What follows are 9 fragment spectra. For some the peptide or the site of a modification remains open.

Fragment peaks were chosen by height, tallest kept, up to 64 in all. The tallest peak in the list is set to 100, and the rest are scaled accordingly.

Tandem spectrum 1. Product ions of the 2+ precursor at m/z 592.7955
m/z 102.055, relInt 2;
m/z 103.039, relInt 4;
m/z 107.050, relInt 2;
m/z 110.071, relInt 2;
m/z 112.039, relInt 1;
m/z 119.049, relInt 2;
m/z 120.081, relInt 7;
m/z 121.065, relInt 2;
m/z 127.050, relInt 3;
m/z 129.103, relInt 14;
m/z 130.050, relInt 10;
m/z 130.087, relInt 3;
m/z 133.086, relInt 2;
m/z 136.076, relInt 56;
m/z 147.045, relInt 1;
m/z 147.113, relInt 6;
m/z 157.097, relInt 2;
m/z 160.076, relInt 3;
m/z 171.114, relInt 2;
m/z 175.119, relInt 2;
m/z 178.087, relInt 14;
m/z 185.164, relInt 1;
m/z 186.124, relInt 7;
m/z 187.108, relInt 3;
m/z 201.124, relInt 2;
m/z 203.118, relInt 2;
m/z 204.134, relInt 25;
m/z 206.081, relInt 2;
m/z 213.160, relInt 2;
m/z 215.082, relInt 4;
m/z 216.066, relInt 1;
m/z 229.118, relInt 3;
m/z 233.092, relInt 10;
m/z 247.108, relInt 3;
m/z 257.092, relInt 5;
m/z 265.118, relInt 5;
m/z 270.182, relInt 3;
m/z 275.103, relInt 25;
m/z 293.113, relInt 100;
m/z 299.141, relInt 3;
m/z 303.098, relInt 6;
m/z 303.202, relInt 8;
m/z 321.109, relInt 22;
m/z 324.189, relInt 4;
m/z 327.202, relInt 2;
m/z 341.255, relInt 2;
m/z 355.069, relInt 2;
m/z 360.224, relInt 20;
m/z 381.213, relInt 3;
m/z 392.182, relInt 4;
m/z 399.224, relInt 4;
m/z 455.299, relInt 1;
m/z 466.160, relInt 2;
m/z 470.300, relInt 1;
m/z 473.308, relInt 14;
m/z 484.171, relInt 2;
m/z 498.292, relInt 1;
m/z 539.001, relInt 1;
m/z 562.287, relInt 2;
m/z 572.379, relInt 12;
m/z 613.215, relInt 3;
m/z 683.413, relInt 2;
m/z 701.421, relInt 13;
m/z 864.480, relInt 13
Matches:
* [Acetyl]-DYYEVLGVGK	medium, 80%
* anything else	very low, 20%
Fragment annotation: 147.113 is y(1) +K | 204.134 is y(2) +G | 303.202 is y(3) +V | 360.224 is y(4) +G | 473.308 is y(5) +L | 572.379 is y(6) +V | 701.421 is y(7) +E | 864.480 is y(8) +Y | 321.109 is b(2) +[Acetyl]-DY | 484.171 is b(3) +Y | 613.215 is b(4) +E | 129.103 is y(1)-H2O | 130.087 is y(1)-NH3 | 186.124 is y(2)-H2O | 187.108 is y(2)-NH3 | 683.413 is y(7)-H2O | 303.098 is b(2)-H2O | 466.160 is b(3)-H2O | 130.050 is a(1) | 293.113 is a(2) | 157.097 is internal GV | 171.114 is internal LG | 185.164 is internal VL-CO | 201.124 is internal EV-CO | 213.160 is internal VL | 229.118 is internal EV | 270.182 is internal VLG | 327.202 is internal LGVG | 392.182 is internal YEV | 399.224 is internal EVLG | 102.055 is immonium E | 136.076 is immonium Y

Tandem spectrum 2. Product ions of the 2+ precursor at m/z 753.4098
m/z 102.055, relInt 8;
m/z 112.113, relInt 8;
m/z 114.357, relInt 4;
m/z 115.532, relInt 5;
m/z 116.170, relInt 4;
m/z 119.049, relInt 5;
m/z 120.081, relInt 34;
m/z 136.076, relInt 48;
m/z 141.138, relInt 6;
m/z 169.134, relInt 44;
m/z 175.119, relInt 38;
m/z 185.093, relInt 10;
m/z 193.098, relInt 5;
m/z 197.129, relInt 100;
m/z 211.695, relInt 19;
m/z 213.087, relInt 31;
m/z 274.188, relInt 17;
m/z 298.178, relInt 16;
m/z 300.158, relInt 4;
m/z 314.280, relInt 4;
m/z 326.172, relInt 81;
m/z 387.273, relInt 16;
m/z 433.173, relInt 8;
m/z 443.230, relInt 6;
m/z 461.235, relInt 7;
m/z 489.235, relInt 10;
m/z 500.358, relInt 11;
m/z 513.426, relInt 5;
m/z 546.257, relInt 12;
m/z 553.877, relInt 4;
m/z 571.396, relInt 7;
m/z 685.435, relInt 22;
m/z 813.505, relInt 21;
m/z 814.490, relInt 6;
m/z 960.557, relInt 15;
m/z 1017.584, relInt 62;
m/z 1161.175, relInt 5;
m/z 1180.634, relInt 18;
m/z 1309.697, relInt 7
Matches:
* [Delta:H(2)C(2)]-LGEYGFQNALIVR	fairly high, 85%
* anything else	very low, 15%
Fragment annotation: 175.119 is y(1) +R | 274.188 is y(2) +V | 387.273 is y(3) +I | 500.358 is y(4) +L | 571.396 is y(5) +A | 685.435 is y(6) +N | 813.505 is y(7) +Q | 960.557 is y(8) +F | 1017.584 is y(9) +G | 1180.634 is y(10) +Y | 1309.697 is y(11) +E | 197.129 is b(2) +[Delta:H(2)C(2)]-LG | 326.172 is b(3) +E | 489.235 is b(4) +Y | 546.257 is b(5) +G | 112.113 is a(1) | 169.134 is a(2) | 298.178 is a(3) | 102.055 is immonium E | 120.081 is immonium F | 136.076 is immonium Y

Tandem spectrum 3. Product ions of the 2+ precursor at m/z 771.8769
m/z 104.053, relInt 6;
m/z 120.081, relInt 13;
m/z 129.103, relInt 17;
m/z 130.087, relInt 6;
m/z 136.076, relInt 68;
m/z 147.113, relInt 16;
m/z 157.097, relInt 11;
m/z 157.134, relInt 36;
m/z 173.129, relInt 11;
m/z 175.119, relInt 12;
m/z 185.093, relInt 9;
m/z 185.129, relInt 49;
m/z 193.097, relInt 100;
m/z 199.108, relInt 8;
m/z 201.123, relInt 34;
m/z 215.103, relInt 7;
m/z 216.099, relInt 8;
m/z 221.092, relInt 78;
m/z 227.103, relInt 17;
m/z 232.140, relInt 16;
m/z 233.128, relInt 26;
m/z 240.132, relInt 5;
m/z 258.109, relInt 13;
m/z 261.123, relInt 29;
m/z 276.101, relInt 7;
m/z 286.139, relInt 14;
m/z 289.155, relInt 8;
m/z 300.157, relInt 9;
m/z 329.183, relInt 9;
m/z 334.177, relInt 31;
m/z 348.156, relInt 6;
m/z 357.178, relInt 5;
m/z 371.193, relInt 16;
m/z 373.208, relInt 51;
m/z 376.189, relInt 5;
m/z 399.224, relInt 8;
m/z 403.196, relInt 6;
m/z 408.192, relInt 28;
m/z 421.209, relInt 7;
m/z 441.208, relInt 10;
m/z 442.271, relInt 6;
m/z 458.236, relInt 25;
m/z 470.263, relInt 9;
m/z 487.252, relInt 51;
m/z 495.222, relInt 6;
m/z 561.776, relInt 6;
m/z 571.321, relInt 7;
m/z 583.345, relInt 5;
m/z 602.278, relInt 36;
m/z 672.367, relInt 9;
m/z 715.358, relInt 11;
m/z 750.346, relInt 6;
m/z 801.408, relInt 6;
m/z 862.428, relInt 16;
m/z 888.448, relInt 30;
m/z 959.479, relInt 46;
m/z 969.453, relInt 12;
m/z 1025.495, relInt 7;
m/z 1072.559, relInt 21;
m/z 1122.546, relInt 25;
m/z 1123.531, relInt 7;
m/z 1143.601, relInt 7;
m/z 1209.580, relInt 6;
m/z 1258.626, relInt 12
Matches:
* GYLSPYFIN[Deamidated]NPEK	fairly high, 95%
Fragment annotation: 147.113 is y(1) +K | 373.208 is y(3) +PE | 487.252 is y(4) +N | 602.278 is y(5) +N[Deamidated] | 715.358 is y(6) +I | 862.428 is y(7) +F | 1025.495 is y(8) +Y | 1122.546 is y(9) +P | 561.776 is y(9)^2 | 1209.580 is y(10) +S | 221.092 is b(2) +GY | 334.177 is b(3) +L | 421.209 is b(4) +S | 129.103 is y(1)-H2O | 130.087 is y(1)-NH3 | 403.196 is b(4)-H2O | 193.097 is a(2) | 157.097 is internal SP-CO | 173.129 is internal LS-CO | 185.093 is internal SP | 199.108 is internal PE-CO | 201.123 is internal LS | 227.103 is internal PE | 233.128 is internal PY-CO | 261.123 is internal PY | 348.156 is internal SPY | 376.189 is internal FIN[Deamidated] | 408.192 is internal PYF | 495.222 is internal SPYF | 750.346 is internal PYFIN[Deamidated]N | 120.081 is immonium F | 136.076 is immonium Y

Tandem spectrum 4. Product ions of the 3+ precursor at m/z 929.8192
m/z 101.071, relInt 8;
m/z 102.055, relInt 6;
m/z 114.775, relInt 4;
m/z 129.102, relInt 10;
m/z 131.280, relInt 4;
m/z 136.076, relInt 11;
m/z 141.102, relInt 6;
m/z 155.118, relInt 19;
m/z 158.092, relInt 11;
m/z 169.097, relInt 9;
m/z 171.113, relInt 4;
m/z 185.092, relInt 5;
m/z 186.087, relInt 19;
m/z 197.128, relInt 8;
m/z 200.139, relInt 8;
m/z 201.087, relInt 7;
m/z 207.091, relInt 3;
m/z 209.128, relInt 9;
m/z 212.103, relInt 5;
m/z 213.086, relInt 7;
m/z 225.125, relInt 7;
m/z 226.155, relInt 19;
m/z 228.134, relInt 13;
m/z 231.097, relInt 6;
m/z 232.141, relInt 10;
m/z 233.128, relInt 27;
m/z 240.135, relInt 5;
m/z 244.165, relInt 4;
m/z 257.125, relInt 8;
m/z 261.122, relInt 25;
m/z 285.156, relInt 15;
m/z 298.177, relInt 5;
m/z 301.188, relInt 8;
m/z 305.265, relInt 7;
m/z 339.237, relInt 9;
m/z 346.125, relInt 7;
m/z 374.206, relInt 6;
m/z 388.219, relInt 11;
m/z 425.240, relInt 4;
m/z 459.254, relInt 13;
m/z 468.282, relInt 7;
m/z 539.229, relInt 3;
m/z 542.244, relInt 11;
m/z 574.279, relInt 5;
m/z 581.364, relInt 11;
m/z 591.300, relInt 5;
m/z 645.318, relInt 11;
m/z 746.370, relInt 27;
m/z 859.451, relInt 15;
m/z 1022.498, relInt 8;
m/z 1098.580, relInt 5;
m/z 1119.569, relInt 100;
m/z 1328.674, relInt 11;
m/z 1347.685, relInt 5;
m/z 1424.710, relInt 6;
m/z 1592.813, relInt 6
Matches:
* [Delta:H(2)C(2)]-AKIELSSSQQTEINLPYITADASGPK	medium, 75%
* anything else	very low, 25%
Fragment annotation: 244.165 is y(2) +PK | 301.188 is y(3) +G | 388.219 is y(4) +S | 459.254 is y(5) +A | 574.279 is y(6) +D | 645.318 is y(7) +A | 746.370 is y(8) +T | 859.451 is y(9) +I | 1119.569 is y(11) +PY | 226.155 is b(2) +[Delta:H(2)C(2)]-AK | 339.237 is b(3) +I | 468.282 is b(4) +E | 581.364 is b(5) +L | 1098.580 is b(10) | 1328.674 is b(12) +TE | 129.102 is y(1)-H2O | 209.128 is b(2)-NH3 | 1424.710 is b(13)-NH3 | 200.139 is internal IN-CO | 213.086 is internal TE-H2O | 228.134 is internal IN | 231.097 is internal TE | 233.128 is internal PY-CO | 257.125 is internal QQ | 261.122 is internal PY | 374.206 is internal LPY | 101.071 is immonium Q | 102.055 is immonium E | 136.076 is immonium Y

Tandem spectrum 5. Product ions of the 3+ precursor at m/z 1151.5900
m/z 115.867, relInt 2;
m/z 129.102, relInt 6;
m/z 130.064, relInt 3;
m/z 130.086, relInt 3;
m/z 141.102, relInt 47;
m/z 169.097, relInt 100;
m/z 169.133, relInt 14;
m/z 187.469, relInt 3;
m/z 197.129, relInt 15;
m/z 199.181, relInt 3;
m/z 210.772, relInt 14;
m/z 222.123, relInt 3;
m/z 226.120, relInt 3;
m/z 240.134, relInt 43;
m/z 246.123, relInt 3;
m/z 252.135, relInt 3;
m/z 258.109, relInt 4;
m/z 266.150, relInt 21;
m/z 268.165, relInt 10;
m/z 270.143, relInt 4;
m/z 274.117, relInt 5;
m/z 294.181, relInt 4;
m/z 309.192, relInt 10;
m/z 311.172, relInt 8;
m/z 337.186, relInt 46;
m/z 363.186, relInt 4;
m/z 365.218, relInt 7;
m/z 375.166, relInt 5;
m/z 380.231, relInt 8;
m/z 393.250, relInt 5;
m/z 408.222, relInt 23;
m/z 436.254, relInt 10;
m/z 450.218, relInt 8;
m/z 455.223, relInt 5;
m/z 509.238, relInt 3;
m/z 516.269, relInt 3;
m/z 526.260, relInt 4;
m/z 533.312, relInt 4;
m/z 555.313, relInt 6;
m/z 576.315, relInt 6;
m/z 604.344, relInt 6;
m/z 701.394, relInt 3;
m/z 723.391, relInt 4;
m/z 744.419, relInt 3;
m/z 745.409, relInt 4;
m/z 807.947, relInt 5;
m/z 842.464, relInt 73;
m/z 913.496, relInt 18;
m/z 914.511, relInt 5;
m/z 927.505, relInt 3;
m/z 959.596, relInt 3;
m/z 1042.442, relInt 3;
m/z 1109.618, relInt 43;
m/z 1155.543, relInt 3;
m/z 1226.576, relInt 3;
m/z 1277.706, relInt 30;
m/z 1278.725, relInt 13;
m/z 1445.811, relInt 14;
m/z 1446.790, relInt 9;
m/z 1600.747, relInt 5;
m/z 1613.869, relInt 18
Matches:
* SWTPATANALC[Carbamidomethyl]DGALAPAAPAPAPAPVAPPVVSSEK	fairly high, 90%
Fragment annotation: 363.186 is y(3) +SEK | 450.218 is y(4) +S | 745.409 is y(7) +PVV | 842.464 is y(8) +P | 913.496 is y(9) +A | 1109.618 is y(11) +PV | 555.313 is y(11)^2 | 1277.706 is y(13) +PA | 1445.811 is y(15) +PA | 723.391 is y(15)^2 | 1613.869 is y(17) +PA | 274.117 is b(2) +SW | 375.166 is b(3) +T | 1600.747 is b(16) | 129.102 is y(1)-H2O | 130.086 is y(1)-NH3 | 246.123 is a(2) | 240.134 is internal APA | 252.135 is internal TPA-H2O | 266.150 is internal PAP | 268.165 is internal APV | 270.143 is internal TPA | 294.181 is internal PPV | 311.172 is internal APAA | 337.186 is internal PAAP | 365.218 is internal PAPV | 393.250 is internal PPVV | 408.222 is internal PAAPA | 436.254 is internal PAPVA | 455.223 is internal PATAN | 526.260 is internal PATANA

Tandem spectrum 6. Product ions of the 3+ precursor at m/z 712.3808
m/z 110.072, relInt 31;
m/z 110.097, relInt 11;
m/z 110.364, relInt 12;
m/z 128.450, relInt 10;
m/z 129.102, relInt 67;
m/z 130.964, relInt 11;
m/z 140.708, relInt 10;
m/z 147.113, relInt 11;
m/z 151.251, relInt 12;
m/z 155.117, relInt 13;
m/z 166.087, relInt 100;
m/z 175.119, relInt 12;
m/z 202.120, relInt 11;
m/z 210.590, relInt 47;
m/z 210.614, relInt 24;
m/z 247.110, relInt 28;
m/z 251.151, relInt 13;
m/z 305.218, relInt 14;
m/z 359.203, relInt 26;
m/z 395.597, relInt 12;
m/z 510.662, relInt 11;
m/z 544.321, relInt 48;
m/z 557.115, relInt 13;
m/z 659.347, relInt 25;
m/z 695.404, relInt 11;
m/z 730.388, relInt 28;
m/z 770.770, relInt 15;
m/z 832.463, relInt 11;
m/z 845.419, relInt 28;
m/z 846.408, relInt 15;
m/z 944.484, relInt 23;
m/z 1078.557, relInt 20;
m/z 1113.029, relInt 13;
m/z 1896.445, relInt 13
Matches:
* VM[Oxidation]PLHISNVALVDAN[Deamidated]GKPSR	fairly high, 90%
Fragment annotation: 175.119 is y(1) +R | 359.203 is y(3) +PS | 544.321 is y(5) +GK | 659.347 is y(6) +N[Deamidated] | 730.388 is y(7) +A | 845.419 is y(8) +D | 944.484 is y(9) +V | 247.110 is b(2) +VM[Oxidation] | 1078.557 is b(10) | 110.072 is immonium H

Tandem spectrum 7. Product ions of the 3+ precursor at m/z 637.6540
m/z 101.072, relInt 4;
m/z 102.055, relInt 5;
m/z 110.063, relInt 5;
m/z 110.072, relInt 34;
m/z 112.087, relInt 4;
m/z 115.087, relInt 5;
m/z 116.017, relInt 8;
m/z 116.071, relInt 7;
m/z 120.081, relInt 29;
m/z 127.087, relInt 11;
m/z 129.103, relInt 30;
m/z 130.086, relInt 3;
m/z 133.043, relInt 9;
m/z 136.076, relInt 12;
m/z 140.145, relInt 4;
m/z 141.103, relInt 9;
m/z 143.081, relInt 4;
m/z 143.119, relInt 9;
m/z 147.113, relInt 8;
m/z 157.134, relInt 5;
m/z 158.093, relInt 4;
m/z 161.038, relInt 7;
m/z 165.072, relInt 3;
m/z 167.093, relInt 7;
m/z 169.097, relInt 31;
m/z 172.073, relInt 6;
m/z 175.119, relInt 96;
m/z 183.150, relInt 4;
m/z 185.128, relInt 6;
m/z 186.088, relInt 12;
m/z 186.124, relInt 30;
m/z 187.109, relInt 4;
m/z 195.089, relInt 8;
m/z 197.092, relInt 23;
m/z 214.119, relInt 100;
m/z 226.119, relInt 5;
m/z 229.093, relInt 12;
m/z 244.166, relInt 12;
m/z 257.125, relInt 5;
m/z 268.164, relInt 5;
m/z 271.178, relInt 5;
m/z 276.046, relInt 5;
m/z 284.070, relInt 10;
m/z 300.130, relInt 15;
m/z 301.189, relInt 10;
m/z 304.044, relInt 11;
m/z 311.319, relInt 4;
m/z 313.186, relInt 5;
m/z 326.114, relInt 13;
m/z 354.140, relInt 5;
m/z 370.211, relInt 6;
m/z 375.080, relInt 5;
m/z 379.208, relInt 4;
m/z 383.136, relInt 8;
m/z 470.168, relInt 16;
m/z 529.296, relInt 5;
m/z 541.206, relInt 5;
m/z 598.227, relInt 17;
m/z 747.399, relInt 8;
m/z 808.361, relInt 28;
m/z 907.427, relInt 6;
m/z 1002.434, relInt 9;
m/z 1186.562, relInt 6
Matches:
* VNVNGGAIAIGHPIGASGC[Trioxidation]R	fairly high, 90%
Fragment annotation: 175.119 is y(1) +R | 326.114 is y(2) +C[Trioxidation] | 383.136 is y(3) +G | 470.168 is y(4) +S | 541.206 is y(5) +A | 598.227 is y(6) +G | 808.361 is y(8) +PI | 1002.434 is y(10) +GH | 1186.562 is y(12) +AI | 214.119 is b(2) +VN | 313.186 is b(3) +V | 158.093 is y(1)-NH3 | 197.092 is b(2)-NH3 | 186.124 is a(2) | 157.134 is internal AI-CO | 167.093 is internal GH-CO | 172.073 is internal NG | 185.128 is internal AI | 186.088 is internal GGA | 195.089 is internal GH | 229.093 is internal NGG | 268.164 is internal PIG | 300.130 is internal NGGA | 379.208 is internal AIGH | 110.072 is immonium H | 112.087 is immonium R-NH3

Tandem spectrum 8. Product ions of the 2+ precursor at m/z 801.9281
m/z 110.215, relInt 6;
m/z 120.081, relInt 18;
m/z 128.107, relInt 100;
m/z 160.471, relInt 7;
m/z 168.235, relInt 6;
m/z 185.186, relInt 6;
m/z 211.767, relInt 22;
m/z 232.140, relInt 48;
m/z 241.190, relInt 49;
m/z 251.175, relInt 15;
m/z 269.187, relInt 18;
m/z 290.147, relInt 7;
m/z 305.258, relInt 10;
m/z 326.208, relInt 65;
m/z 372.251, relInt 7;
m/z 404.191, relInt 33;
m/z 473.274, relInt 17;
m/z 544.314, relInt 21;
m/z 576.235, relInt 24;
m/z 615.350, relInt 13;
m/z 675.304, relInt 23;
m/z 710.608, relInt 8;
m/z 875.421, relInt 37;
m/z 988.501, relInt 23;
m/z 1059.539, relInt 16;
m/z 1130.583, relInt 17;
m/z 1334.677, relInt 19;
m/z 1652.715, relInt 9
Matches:
* [Acetyl]-ILGFAALTVVGDGDGR	fairly high, 90%
Fragment annotation: 232.140 is y(2) +GR | 404.191 is y(4) +GD | 576.235 is y(6) +GD | 675.304 is y(7) +V | 875.421 is y(9) +TV | 988.501 is y(10) +L | 1059.539 is y(11) +A | 1130.583 is y(12) +A | 1334.677 is y(14) +GF | 269.187 is b(2) +[Acetyl]-IL | 326.208 is b(3) +G | 473.274 is b(4) +F | 544.314 is b(5) +A | 615.350 is b(6) +A | 251.175 is b(2)-H2O | 128.107 is a(1) | 241.190 is a(2) | 120.081 is immonium F

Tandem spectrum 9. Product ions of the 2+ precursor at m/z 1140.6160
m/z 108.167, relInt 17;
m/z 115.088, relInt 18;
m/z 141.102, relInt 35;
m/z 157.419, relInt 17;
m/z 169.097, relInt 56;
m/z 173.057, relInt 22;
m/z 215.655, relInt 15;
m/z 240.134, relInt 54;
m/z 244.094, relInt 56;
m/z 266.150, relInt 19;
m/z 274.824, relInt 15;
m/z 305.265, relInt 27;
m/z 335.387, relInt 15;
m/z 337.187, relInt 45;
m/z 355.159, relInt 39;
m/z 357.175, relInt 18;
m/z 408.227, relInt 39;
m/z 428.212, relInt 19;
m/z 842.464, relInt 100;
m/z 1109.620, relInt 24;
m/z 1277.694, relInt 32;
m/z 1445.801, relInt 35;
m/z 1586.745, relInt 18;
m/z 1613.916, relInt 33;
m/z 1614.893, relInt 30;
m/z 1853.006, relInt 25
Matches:
* DGALAPAAPAPAPAPVAPPVVSSEK	fairly high, 90%
Fragment annotation: 842.464 is y(8) | 1109.620 is y(11) +PVA | 1277.694 is y(13) +PA | 1445.801 is y(15) +PA | 1613.916 is y(17) +PA | 1853.006 is y(20) +PAA | 173.057 is b(2) +DG | 244.094 is b(3) +A | 357.175 is b(4) +L | 428.212 is b(5) +A | 1614.893 is b(19)-H2O | 141.102 is internal AP-CO | 169.097 is internal AP | 240.134 is internal APA | 266.150 is internal PAP | 337.187 is internal PAAP | 408.227 is internal PAAPA

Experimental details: This one is from Cupriavidus necator H16. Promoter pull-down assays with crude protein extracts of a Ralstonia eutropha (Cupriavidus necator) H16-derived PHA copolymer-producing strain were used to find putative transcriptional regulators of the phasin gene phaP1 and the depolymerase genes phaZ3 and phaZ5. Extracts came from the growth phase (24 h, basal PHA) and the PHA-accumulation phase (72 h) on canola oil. Cleavage enzyme: trypsin. The instrument used was Q Exactive HF. Fragment peaks have been charge-reduced to 1+ wherever their charge could be determined.